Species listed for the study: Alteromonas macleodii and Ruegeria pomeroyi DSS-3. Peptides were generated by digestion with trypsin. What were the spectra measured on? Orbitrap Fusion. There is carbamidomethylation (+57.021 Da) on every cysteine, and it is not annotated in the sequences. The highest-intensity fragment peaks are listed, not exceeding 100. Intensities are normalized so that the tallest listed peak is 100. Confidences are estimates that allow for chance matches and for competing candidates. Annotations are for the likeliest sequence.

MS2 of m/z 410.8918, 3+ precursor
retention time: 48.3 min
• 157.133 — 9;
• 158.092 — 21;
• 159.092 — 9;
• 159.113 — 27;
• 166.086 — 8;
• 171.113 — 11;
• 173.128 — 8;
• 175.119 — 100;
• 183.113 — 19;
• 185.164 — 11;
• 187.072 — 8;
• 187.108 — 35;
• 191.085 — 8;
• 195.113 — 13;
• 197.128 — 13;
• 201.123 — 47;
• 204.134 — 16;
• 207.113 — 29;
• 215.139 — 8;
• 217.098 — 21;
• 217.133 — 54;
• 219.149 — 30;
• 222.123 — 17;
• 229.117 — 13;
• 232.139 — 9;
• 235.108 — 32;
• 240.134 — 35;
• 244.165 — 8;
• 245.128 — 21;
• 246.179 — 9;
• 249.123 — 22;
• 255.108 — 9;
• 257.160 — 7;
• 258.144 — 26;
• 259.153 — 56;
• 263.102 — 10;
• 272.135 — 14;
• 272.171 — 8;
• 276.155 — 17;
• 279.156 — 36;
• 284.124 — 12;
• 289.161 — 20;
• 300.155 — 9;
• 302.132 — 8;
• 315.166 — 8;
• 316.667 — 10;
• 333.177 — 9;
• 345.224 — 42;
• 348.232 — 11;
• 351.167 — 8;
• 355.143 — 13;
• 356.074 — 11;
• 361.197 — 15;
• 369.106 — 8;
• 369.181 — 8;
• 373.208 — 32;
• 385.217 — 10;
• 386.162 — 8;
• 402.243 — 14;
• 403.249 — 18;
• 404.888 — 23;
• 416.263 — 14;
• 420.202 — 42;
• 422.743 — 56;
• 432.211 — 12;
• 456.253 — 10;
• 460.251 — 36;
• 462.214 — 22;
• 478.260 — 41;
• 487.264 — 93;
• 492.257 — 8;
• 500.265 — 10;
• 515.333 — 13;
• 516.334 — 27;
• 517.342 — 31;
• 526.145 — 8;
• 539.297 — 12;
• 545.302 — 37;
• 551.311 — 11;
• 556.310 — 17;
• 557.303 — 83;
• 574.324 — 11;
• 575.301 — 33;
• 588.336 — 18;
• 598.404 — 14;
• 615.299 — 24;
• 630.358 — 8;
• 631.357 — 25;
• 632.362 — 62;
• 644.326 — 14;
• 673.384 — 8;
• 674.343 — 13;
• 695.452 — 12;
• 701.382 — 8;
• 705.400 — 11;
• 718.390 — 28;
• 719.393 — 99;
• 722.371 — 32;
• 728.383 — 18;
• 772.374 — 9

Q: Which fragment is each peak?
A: y_1 at 175.12; y_2 at 361.20; y_3++ at 259.15; y_4++ at 316.67; y_5++ at 373.21; y_6++ at 422.74; y_7++ at 487.26; y_8++ at 551.31; b_2 at 258.14; y_1-NH3 at 158.09; y_4-NH3 at 615.30; y_5-NH3 at 728.38; y_7-H2O++ at 478.26; b_2-H2O at 240.13; parent-H2O+++ at 404.89; internal-IDR at 385.22; imm W at 159.09

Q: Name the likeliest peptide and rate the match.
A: EKEVIDRWR [99%]

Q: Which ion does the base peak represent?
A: Peak m/z 175.119 -> y_1: the last residue (R), charge 1+.

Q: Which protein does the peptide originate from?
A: Oligoendopeptidase F (pepF, Q5LTK1, Ruegeria pomeroyi), residues 248 to 256.

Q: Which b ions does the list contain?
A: b2.